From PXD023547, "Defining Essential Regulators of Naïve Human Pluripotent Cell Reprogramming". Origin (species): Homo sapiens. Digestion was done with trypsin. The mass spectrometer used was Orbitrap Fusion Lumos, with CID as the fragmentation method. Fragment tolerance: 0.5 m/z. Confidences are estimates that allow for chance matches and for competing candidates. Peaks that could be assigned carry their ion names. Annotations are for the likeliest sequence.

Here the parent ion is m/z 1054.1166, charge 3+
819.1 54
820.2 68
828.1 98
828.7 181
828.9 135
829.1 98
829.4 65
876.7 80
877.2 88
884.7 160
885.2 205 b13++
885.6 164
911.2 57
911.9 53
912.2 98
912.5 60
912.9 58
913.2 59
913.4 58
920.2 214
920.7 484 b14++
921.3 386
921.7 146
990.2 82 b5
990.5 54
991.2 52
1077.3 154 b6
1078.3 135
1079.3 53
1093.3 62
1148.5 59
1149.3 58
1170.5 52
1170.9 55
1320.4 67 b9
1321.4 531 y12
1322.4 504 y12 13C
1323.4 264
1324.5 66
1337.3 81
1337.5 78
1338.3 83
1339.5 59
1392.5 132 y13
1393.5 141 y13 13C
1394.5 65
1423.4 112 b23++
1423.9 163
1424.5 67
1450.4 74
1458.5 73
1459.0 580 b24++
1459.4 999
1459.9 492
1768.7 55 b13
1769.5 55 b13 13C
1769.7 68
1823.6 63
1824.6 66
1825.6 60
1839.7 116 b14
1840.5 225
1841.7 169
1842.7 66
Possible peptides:
1. (tmtpro)-DM(ox)YMESEGGDGYLAPEN(deam)GYLMEAAPE (30%)
2. (tmtpro)-DMYM(ox)ESEGGDGYLAPEN(deam)GYLMEAAPE (25%)
Too few site-determining ions to place the modification firmly.
Observed mass: 3159.328 Da